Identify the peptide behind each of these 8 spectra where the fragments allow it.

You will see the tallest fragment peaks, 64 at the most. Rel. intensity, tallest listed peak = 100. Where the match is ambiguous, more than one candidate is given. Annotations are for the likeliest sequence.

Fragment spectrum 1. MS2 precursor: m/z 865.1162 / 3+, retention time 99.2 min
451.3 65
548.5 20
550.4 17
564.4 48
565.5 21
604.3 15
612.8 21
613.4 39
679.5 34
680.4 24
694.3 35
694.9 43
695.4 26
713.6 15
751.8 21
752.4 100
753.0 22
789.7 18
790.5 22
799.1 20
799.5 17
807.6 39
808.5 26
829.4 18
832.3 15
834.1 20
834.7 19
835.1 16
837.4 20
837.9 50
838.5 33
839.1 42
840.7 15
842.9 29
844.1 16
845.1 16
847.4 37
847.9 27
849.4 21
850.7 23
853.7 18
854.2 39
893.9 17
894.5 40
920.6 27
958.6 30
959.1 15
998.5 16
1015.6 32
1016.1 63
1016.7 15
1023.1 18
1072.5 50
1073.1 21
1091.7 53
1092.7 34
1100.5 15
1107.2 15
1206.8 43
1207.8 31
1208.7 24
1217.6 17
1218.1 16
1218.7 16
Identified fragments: y1 +K(+304.21) = 451.3, y2 +L = 564.4, y3 +D = 679.5, y4 +Q = 807.6, y5 +L = 920.6, y7 +GN = 1091.7, y8 +N(+0.98) = 1206.8, b4 = 849.4, b8++ = 694.3, b9++ +N(+0.98) = 751.8, b11++ +GN = 837.4, b12++ +L = 893.9, b15++ +QDL = 1072.5, y4-NH3 = 790.5, y4 isotope = 808.5, y7 isotope = 1092.7, y8 isotope = 1207.8
Putative IDs:
  (+304.21)-LFFHC(+57.02)SQYN(+0.98)GNLQDLK(+304.21), highly likely, 95%
Calculated mass: 2592.3292 Da; Protein: Cold shock domain-containing protein E1 (CSDE1, O75534); Position in protein: 49-64; Residues whose order the peaks leave open: L1-H4, C5-Y8, G10-N11

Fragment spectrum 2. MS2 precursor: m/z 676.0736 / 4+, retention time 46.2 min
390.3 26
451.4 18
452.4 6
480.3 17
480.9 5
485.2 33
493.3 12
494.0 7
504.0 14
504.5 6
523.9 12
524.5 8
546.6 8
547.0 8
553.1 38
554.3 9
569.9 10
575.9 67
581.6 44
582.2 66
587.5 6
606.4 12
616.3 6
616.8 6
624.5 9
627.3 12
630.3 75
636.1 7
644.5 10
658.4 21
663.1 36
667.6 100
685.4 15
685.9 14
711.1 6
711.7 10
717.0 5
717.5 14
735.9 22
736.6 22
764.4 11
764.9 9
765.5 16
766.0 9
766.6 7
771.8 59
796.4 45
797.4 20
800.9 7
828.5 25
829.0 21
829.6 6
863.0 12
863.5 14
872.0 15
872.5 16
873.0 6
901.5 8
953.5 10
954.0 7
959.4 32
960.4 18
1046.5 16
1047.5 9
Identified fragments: y3 +SQR = 390.3, y4 +Y = 553.1, y6 +N(+0.98)Q = 796.4, y7 +Y = 959.4, y7++ = 480.3, y8 +S = 1046.5, y8++ = 523.9, y10++ +GQ = 616.3, y12++ +TT = 717.5, b7++ = 493.3, b9++ +PE = 606.4, b11++ +GT = 685.4, b12++ +T = 735.9, b13++ +G = 764.4, b14++ +Q = 828.5, b15++ +S = 872.0, b16++ +Y = 953.5, b15-H2O++ = 863.0, a3 = 587.5, y4 isotope = 554.3, y6 isotope = 797.4, y7 isotope = 960.4, y8 isotope = 1047.5
Putative IDs:
  (+304.21)-RPGGEPSPEGTTGQSYN(+0.98)QYSQR, more likely than not, 75%
  (+304.21)-RPGGEPSPEGTTGQSYNQ(+0.98)YSQR, less likely, 20%
The peaks do not settle the modification site.
Protein: Fibronectin (FN1, P02751); Position in protein: 2426-2447

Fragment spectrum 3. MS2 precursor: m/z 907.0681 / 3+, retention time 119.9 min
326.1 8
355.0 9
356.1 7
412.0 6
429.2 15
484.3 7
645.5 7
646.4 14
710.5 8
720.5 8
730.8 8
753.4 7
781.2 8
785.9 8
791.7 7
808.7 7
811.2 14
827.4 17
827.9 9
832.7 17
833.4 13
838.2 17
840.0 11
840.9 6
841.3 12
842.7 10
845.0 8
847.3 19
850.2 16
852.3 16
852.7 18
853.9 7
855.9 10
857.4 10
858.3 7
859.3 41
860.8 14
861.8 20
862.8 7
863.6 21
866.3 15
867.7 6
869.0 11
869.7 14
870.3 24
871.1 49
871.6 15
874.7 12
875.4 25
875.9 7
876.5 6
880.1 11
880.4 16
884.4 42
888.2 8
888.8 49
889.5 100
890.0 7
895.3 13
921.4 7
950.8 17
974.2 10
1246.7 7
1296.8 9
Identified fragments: y8 = 921.4, b3 +(+304.21)-LYE = 710.5, b4 +R = 866.3
Putative IDs:
  (+304.21)-LYERRGGGSGGGEESEGEEVDED with an M+2 precursor, about even, 40%

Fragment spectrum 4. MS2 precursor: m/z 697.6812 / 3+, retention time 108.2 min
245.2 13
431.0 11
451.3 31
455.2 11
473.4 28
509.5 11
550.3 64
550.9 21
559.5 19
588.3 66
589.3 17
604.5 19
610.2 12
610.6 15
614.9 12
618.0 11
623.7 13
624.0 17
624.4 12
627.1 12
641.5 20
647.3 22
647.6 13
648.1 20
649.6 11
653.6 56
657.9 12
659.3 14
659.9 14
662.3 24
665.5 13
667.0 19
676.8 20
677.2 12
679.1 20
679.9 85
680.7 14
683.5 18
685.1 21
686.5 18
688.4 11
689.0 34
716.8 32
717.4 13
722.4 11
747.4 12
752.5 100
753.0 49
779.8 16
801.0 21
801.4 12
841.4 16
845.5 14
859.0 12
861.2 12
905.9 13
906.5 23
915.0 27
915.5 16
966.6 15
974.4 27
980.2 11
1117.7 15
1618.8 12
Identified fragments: y4 = 473.4, y5 +D = 588.3, y6 +A = 659.3, y7 +W = 845.5, y8 +E = 974.4, b3 +(+304.21)-VWG = 647.3, b8 = 1117.7, b8++ = 559.5, b9++ +E = 624.0, b10++ +W = 716.8, b11++ +A = 752.5, b12 +D = 1618.8, b14++ +PI = 915.0, y2-H2O = 245.2, y4-H2O = 455.2, b8-H2O++ = 550.3, b9-H2O++ = 614.9, b12-H2O++ = 801.0, y5 isotope = 589.3
Putative IDs:
  (+304.21)-VWGNVGTVEWADPIED, highly likely, 90%
Calculated mass: 2090.0281 Da; Protein: Heterogeneous nuclear ribonucleoprotein Q (SYNCRIP, O60506); Position in protein: 313-328; Residues whose order the peaks leave open: V1-G3, N4-V8, P13-I14, E15-D16

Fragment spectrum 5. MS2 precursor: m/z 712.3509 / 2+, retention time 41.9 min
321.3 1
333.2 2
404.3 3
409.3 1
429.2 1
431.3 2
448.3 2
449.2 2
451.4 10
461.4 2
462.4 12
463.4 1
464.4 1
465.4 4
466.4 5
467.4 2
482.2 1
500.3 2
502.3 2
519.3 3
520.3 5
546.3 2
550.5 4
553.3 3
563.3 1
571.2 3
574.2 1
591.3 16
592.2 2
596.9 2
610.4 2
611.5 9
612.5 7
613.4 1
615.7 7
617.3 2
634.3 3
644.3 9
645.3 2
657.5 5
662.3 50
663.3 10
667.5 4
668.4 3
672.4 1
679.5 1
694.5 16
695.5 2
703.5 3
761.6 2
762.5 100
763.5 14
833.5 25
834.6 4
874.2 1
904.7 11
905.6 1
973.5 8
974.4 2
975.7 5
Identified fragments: y1 +K(+304.21) = 451.4, y2 +V = 550.5, y4 +PD = 762.5, y5 +A = 833.5, y6 +A = 904.7, y7 +A = 975.7, y9++ +GC(+57.02) = 596.9, b4 = 449.2, b5 +A = 520.3, b6 +A = 591.3, b7 +A = 662.3, b10 +PDV = 973.5, b5-H2O = 502.3, b7-H2O = 644.3, a7 = 634.3, precursor-H2O++ = 703.5, b6 isotope = 592.2, b7-H2O isotope = 645.3, b7 isotope = 663.3, y4 isotope = 763.5, y5 isotope = 834.6, y6 isotope = 905.6, b10 isotope = 974.4
Putative IDs:
  AC(+57.02)GC(+57.02)AAAPDVK(+304.21), almost certain, 99%
Calculated mass: 1422.6920 Da; Protein: Tenascin (TNC, P24821); Position in protein: 110-120; Residues whose order the peaks leave open: A1-C2, G3-C4, P8-D9

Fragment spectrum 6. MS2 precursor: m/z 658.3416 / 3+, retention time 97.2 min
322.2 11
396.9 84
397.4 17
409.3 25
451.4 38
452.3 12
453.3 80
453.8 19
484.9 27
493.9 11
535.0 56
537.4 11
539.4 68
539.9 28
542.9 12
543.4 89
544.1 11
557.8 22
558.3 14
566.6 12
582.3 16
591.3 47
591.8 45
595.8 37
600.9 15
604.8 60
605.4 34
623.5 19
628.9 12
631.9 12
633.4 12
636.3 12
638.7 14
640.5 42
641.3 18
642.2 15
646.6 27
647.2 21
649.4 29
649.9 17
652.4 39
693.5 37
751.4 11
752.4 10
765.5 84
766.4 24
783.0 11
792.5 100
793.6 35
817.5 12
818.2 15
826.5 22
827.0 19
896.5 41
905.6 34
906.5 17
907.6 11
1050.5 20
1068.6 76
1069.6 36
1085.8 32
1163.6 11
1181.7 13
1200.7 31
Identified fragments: y2 +FR = 322.2, y3 +S = 409.3, y4 +Q = 537.4, y5 +D = 652.4, y6 +L = 765.5, y7 +M = 896.5, y9 +N(+0.98)G = 1068.6, y9++ = 535.0, y10 +L = 1181.7, y10++ = 591.3, b4 = 693.5, b5 +V = 792.5, b6 +L = 905.6, b8++ +N(+0.98)G = 539.4, b9++ +M = 604.8, b12++ +LDQ = 783.0, b13++ +S = 826.5, y9-H2O = 1050.5, y10-H2O = 1163.6, y10-H2O++ = 582.3, y11-H2O++ = 631.9, b9-H2O++ = 595.8, b13-H2O++ = 817.5, y6 isotope = 766.4, b5 isotope = 793.6, b6 isotope = 906.5, y9 isotope = 1069.6
Putative IDs:
  (+304.21)-MVSAVLN(+0.98)GMLDQSFR, highly likely, 95%
Calculated mass: 1972.0083 Da; Protein: DNA-dependent protein kinase catalytic subunit (PRKDC, P78527); Position in protein: 1592-1606; Residues whose order the peaks leave open: M1-A4, N7-G8, F14-R15

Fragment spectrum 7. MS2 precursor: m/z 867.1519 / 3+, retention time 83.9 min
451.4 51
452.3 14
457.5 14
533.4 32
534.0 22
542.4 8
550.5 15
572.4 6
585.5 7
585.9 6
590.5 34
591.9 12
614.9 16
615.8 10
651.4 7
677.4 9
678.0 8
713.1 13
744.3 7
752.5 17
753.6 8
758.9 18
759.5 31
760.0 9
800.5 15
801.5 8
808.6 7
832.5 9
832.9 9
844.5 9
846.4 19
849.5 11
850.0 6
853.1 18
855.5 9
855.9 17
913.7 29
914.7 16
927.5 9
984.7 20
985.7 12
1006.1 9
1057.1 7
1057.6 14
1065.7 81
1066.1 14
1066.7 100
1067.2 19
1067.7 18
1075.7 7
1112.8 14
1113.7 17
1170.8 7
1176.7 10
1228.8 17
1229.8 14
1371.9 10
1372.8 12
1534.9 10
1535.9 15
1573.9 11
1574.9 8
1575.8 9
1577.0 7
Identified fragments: y1 +K(+304.21) = 451.4, y2 +V = 550.5, y3 +T = 651.4, y4 +T = 752.5, y7 +PSE = 1065.7, y7++ = 533.4, y8 +Y = 1228.8, y8++ = 614.9, y11++ +GN(+0.98)S = 744.3, y12++ +Q = 808.6, b3 +(+304.21)-VSV = 590.5, b6 +PLI = 913.7, b6++ = 457.5, b7 +A = 984.7, b8 +Q = 1112.8, b9++ +G = 585.5, b11 +N(+0.98)S = 1371.9, b12 +Y = 1534.9, b3-H2O = 572.4, b11-H2O++ = 677.4, b12-H2O++ = 758.9, b18-H2O++ = 1066.1, y1 isotope = 452.3, y4 isotope = 753.6, b6 isotope = 914.7, b7 isotope = 985.7, y8 isotope = 1229.8
Putative IDs:
  (+304.21)-VSVPLIAQGN(+0.98)SYPSETTVK(+304.21), about even, 55%
  (+304.21)-VSVPLIAQ(+0.98)GNSYPSETTVK(+304.21), less likely, 30%
The peaks do not settle the modification site.
Protein: Laminin subunit gamma-1 (LAMC1, P11047); Position in protein: 604-622

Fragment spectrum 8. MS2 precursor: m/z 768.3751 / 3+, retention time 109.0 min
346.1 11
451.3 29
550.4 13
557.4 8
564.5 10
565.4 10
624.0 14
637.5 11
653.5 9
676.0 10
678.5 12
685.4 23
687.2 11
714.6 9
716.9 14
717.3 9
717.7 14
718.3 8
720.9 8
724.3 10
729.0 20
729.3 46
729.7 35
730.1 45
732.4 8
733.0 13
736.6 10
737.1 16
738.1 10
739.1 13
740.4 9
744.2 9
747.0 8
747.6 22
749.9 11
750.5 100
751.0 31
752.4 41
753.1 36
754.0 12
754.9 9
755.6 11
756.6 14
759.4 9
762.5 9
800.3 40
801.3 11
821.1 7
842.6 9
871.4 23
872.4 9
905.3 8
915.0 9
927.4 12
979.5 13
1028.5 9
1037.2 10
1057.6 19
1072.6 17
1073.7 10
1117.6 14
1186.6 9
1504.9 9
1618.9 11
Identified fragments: y3 +DPD = 346.1, y6 +PIE = 685.4, y7 +D = 800.3, y8 +A = 871.4, y9 +W = 1057.6, y10 +E = 1186.6, b8 = 1117.6, b9++ +E = 624.0, b10++ +W = 716.9, b11++ +A = 752.4, b12 +D = 1618.9, b14++ +PI = 915.0, b15++ +E = 979.5, b16++ +D = 1037.2, b5-H2O = 842.6, precursor-H2O+++ = 762.5, y7 isotope = 801.3, y8 isotope = 872.4
Putative IDs:
  (+304.21)-VWGNVGTVEWADPIEDPD, highly likely, 90%
Calculated mass: 2302.1078 Da; Protein: Heterogeneous nuclear ribonucleoprotein Q (SYNCRIP, O60506); Position in protein: 313-330; Residues whose order the peaks leave open: V1-V8, P13-I14, P17-D18

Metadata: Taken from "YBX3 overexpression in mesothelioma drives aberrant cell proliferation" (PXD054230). Species: Homo sapiens. The study examines changes in RNA-binding proteins in malignant pleural mesothelioma using orthogonal organic phase separation (OOPS). Interfaces (RNA-bound proteins) and inputs (total proteome) of three patient-derived mesothelioma cell lines and healthy primary control cells grown under standard conditions were TMT-multiplexed and analysed, with each deposited result covering all cell lines. Proteins were digested with trypsin. Instrument: Orbitrap Fusion Lumos, CID. Expect fragment mass errors of up to 0.5 m/z.